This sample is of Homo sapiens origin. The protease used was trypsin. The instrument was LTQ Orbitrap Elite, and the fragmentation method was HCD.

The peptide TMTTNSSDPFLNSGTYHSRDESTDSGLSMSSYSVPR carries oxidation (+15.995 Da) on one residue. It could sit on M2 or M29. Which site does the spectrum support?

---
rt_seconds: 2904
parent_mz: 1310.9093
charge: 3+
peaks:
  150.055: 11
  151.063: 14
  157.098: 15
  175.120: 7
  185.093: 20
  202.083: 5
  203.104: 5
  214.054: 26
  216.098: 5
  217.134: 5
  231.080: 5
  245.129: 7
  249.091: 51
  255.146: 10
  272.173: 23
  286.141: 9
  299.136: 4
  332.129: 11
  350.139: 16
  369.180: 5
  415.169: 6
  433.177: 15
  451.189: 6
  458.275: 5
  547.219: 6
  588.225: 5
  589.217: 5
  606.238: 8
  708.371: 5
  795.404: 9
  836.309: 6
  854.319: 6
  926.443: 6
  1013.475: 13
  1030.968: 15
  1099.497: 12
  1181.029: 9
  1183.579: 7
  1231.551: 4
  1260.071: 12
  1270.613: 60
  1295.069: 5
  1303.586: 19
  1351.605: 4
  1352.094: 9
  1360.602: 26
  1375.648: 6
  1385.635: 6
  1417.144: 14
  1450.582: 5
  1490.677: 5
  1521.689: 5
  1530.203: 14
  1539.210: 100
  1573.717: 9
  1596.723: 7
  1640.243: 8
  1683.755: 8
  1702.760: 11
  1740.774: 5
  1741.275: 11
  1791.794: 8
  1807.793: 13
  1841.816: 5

The site that agrees with b2 at 249.091, y12 at 1270.613 and y28(2+) at 1539.210 is M2 and not M29. TM(ox)TTNSSDPFLNSGTYHSRDESTDSGLSMSSYSVPR, with M2 as the site.

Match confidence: 99%
Explained peaks: {"175.120": "y1", "185.093": "b2-CH4SO", "202.083": "internal-NS", "203.104": "internal-TT", "216.098": "internal-TN", "217.134": "internal-PF-CO", "231.080": "b2-H2O", "245.129": "internal-PF", "249.091": "b2", "255.146": "y2-NH3", "272.173": "y2", "286.141": "b3-CH4SO", "332.129": "b3-H2O", "350.139": "b3", "433.177": "b4-H2O", "451.189": "b4", "458.275": "y4", "547.219": "b5-H2O", "708.371": "y6", "795.404": "y7", "836.309": "b8-H2O", "854.319": "b8", "926.443": "y8", "1013.475": "y9", "1030.968": "y19(2+)", "1099.497": "y20(2+)", "1181.029": "y21(2+)", "1183.579": "y11", "1231.551": "y22(2+)", "1260.071": "y23(2+)", "1270.613": "y12", "1295.069": "y24-NH3(2+)", "1303.586": "y24(2+)", "1351.605": "y25-H2O(2+)", "1352.094": "y25-NH3(2+)", "1360.602": "y25(2+)", "1385.635": "y13", "1417.144": "y26(2+)", "1490.677": "y27(2+)", "1530.203": "y28-H2O(2+)", "1539.210": "y28(2+)", "1573.717": "y15", "1596.723": "y29(2+)", "1640.243": "y30(2+)", "1683.755": "y31(2+)", "1702.760": "y16", "1740.774": "y32(2+)", "1741.275": "y32(2+) isotope", "1841.816": "y34(2+)"}